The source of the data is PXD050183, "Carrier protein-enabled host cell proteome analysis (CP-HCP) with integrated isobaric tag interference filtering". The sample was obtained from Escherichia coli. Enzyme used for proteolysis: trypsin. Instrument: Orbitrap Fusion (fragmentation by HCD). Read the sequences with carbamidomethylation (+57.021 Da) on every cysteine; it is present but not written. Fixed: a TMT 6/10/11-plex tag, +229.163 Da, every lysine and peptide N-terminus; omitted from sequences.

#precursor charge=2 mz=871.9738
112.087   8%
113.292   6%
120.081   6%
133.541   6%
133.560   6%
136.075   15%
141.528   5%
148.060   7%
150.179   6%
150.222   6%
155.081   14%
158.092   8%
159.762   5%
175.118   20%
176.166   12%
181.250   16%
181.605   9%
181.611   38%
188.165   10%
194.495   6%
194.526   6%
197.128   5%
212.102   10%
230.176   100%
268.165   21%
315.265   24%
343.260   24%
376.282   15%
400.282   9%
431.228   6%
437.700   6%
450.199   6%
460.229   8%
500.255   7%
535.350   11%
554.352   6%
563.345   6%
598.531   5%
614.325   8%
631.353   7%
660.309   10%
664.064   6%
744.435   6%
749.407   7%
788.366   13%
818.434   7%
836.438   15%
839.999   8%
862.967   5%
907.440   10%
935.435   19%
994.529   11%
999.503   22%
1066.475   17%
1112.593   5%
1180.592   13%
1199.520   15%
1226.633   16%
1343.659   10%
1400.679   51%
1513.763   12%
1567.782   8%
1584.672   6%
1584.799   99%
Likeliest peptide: IGYGESYINATGLR - 0.99
Share of listed intensity explained: 35% | Bonds covered: 9 of 13 | Observed mass: 1741.933 Da | Specificity: one end was not made by the enzyme
Annotated peaks:
mz,ion
1400.68,y13
315.27,a1
343.26,b1
999.50,b7
175.12,y1
1226.63,b9
136.08,imm(Y)
836.44,b6
1180.59,y11
535.35,a3
994.53,y9
1343.66,y12
400.28,b2
112.09,imm(R-NH3)
614.33,y6-NH3
158.09,y1-NH3
749.41,b5
631.35,y6
818.43,b6-H2O
563.35,b3
744.44,y7
1112.59,b8
862.97,precursor-H2O++